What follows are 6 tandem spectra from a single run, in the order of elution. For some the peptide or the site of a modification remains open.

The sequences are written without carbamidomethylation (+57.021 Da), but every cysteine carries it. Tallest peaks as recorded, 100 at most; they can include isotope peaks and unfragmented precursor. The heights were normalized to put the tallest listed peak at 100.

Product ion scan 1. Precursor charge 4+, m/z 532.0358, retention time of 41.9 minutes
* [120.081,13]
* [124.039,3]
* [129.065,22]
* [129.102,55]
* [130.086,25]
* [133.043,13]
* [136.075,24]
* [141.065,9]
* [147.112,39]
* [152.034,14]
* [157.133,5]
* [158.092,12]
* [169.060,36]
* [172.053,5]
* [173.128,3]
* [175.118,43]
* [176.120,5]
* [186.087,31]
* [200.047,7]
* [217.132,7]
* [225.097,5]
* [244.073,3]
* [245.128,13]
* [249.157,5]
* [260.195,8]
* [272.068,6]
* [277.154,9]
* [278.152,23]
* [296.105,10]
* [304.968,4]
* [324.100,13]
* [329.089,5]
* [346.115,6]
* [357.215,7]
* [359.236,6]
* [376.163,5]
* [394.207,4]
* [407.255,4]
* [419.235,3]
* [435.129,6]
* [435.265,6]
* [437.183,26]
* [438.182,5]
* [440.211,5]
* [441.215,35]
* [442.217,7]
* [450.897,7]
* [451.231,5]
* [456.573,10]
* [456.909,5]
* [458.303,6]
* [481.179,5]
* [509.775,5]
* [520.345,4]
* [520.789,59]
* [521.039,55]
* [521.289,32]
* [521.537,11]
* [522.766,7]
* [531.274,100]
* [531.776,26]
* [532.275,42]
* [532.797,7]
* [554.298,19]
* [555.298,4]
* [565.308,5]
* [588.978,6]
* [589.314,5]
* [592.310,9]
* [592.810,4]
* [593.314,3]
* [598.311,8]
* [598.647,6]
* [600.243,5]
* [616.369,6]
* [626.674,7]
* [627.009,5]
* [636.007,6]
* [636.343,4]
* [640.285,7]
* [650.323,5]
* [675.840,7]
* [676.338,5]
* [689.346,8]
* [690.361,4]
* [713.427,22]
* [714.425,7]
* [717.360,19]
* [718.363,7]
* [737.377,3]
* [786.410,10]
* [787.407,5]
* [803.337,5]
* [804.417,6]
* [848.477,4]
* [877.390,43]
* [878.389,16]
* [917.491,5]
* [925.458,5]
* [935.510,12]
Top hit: unassigned
Measured neutral mass: 2124.114 Da

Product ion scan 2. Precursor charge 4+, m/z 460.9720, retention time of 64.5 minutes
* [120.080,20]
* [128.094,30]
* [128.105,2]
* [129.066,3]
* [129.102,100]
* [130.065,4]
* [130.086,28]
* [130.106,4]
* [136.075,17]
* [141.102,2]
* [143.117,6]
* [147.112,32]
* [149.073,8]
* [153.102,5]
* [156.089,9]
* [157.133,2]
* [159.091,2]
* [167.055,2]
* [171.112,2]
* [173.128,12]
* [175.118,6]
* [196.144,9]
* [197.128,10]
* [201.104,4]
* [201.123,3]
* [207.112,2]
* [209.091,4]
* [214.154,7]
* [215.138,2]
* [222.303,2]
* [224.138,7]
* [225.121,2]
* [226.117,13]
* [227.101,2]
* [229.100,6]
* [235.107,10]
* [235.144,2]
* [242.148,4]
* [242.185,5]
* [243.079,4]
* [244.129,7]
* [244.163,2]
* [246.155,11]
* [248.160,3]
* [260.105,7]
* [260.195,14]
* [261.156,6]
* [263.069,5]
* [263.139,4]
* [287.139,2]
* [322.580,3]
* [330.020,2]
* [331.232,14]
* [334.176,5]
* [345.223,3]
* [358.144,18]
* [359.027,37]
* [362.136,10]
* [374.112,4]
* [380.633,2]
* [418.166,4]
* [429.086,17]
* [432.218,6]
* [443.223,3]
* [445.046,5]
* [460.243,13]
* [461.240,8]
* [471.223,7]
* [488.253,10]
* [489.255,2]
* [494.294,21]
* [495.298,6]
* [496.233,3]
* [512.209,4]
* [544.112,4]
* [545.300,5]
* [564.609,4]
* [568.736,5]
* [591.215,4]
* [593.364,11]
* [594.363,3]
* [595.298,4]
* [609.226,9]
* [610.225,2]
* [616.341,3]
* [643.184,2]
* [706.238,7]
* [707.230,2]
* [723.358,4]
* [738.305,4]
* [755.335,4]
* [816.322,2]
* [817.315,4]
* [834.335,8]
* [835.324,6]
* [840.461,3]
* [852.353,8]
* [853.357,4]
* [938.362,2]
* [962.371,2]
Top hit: no peptide assigned
Measured neutral mass: 1839.859 Da

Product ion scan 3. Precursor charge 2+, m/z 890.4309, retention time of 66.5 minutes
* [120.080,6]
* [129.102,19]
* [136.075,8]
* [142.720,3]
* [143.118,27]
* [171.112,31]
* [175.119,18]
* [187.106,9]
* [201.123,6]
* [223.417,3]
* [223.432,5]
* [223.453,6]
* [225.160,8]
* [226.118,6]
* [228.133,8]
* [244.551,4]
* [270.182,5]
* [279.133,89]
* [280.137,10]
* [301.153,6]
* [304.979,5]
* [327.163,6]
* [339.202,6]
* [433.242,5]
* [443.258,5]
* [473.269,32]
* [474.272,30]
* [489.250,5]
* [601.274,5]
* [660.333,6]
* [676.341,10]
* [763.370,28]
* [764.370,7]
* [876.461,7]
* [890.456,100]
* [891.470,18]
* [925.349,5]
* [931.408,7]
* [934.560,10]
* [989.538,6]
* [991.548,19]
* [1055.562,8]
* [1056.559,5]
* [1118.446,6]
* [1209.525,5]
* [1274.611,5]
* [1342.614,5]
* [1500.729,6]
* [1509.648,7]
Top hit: no reliable match
Measured neutral mass: 1778.847 Da

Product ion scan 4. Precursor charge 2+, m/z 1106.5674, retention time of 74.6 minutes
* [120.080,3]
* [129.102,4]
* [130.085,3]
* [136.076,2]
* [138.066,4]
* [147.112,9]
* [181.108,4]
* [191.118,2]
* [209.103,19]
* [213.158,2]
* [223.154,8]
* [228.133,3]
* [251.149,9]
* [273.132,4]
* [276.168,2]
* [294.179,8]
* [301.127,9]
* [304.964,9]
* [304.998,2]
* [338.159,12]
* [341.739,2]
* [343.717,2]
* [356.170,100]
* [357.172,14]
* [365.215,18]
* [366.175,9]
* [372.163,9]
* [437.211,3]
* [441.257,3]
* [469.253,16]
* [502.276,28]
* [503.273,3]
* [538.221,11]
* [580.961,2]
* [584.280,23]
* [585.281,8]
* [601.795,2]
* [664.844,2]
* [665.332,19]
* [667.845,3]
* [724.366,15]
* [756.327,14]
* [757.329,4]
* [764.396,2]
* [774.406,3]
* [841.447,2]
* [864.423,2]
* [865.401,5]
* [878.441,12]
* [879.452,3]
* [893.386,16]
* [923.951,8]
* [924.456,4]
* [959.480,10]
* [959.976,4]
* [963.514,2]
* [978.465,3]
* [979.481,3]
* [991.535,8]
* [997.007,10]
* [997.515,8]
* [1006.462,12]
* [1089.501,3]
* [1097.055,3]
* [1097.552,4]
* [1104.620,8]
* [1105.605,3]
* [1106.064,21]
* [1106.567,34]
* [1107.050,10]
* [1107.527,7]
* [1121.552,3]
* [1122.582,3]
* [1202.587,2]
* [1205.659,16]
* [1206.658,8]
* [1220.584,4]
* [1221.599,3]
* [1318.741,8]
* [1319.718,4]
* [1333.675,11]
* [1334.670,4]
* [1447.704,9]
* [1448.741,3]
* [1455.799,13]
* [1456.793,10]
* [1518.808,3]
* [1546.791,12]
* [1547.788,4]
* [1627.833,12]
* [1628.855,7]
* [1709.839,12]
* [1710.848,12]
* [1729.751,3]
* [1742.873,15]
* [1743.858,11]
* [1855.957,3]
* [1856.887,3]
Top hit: no peptide assigned
Measured neutral mass: 2211.120 Da

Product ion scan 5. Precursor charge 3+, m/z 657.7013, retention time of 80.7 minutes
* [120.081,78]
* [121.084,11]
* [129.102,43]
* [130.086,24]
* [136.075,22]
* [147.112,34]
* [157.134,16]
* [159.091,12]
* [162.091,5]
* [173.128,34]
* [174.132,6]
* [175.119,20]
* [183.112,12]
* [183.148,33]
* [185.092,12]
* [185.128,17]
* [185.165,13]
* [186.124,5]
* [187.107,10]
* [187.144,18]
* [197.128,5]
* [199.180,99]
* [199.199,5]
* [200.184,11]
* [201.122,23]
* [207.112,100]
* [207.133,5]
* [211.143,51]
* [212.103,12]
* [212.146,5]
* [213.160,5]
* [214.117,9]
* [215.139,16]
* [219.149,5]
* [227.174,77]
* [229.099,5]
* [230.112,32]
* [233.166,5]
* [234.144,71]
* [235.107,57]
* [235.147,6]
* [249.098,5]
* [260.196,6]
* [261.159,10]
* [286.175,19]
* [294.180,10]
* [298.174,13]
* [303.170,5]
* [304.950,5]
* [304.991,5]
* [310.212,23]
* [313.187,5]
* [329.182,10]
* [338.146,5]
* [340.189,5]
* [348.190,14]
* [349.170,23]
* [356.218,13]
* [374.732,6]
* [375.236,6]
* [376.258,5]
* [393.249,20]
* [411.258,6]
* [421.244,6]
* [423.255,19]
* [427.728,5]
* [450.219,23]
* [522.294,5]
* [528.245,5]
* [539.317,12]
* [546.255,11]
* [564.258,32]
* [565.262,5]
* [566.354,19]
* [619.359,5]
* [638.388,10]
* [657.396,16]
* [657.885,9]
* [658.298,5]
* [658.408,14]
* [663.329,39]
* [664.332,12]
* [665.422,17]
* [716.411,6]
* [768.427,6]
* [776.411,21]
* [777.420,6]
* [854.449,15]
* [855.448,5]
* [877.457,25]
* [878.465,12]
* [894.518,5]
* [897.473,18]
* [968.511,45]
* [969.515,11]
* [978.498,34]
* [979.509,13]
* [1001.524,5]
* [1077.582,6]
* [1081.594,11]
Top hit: not identified
Measured neutral mass: 1970.082 Da

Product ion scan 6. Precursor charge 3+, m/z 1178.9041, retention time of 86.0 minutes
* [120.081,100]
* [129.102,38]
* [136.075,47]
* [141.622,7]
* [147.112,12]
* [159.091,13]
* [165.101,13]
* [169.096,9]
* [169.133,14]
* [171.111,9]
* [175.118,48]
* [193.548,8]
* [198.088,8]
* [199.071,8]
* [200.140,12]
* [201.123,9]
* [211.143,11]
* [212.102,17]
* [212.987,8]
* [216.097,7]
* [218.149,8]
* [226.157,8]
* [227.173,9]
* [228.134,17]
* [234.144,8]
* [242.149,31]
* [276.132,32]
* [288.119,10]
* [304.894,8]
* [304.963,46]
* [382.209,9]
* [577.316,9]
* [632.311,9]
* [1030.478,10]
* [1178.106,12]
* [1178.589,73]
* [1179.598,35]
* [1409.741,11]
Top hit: unassigned
Measured neutral mass: 3533.690 Da

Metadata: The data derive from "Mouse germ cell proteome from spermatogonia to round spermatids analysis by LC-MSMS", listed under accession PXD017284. The sample derives from Mus musculus. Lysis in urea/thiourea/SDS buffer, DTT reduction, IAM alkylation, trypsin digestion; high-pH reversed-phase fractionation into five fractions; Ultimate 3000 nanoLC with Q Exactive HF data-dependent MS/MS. Conditions of this sample: material: male germ cells; fraction: fraction 4. Peptides were produced with trypsin as the protease. Note that the data were acquired on Q Exactive HF with HCD fragmentation.